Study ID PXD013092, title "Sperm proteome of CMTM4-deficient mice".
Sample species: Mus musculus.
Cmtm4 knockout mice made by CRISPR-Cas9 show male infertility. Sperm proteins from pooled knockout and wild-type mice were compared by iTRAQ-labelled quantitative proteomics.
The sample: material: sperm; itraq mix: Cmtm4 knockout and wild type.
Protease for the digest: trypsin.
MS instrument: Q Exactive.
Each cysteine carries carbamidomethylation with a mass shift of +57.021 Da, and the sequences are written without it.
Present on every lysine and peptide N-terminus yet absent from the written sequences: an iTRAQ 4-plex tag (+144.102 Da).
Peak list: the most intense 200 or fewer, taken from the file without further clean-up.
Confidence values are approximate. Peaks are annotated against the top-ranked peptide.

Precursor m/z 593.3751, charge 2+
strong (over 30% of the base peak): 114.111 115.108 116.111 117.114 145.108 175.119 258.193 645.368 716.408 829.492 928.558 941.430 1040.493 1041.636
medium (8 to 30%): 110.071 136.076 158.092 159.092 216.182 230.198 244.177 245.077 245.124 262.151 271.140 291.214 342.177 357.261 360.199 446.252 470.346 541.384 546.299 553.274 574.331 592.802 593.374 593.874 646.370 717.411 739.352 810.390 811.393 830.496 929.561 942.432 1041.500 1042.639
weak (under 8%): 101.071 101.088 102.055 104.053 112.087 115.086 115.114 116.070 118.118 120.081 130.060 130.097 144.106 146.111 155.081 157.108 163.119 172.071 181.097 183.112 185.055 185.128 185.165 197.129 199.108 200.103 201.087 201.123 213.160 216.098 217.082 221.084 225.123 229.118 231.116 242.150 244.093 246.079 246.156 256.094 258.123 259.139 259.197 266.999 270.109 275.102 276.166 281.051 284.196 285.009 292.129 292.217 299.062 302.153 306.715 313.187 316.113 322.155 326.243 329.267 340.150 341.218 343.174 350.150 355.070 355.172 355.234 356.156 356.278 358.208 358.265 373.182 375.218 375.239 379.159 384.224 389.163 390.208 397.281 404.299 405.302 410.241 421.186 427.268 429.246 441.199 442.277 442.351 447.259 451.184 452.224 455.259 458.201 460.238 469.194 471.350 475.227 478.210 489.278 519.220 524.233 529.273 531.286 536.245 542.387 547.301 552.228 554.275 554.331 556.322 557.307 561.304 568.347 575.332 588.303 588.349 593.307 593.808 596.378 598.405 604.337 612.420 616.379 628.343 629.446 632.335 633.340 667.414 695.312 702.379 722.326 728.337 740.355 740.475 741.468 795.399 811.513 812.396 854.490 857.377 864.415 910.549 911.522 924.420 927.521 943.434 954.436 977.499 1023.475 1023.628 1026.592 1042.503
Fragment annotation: 117.11 is tag reporter; 116.11 is tag reporter; 928.56 is y9; 115.11 is tag reporter; 114.11 is tag reporter; 145.11 is intact tag; 716.41 is y7; 829.49 is y8; 175.12 is y1; 258.19 is b1; 645.37 is y6; 357.26 is b2; 929.56 is y9 isotope; 593.37 is p^2+; 470.35 is b3; 230.20 is a1; 717.41 is y7 isotope; 830.50 is y8 isotope; 541.38 is b4; 271.14 is internal AAQ; 158.09 is y1-17; 245.12 is y2-17; 593.87 is p^2+ isotope; 342.18 is internal AAQA; 646.37 is y6 isotope; 262.15 is y2; 574.33 is y5; 612.42 is b5; 442.35 is a3; 101.07 is imm. Q; 200.10 is internal AQ; 201.12 is internal IS; 115.11 is tag reporter; 112.09 is imm. R-17; 740.48 is b6; 358.21 is y3-17; 329.27 is a2; 811.51 is b7; 284.20 is internal VLA; 213.16 is internal VL; 471.35 is b3 isotope; 910.55 is y9-18; 185.17 is internal VL-28; 358.27 is b2 isotope; 384.22 is internal LAAQ; 355.23 is internal VLAA; 557.31 is y5-17; 146.11 is intact tag isotope; 628.34 is y6-17; 259.20 is b1 isotope; 118.12 is tag reporter isotope; 375.24 is y3; 575.33 is y5 isotope; 429.25 is y4-17; 542.39 is b4 isotope; 185.13 is internal LA; 157.11 is y1-18; 313.19 is internal QAI; 556.32 is y5-18; 183.11 is internal IS-18
Suggested sequence: IVLAAQAISR (0.50); else LVLAAQALSR (0.50)
The I/L forms fit the peaks equally well.
Measured neutral mass: 1184.736 Da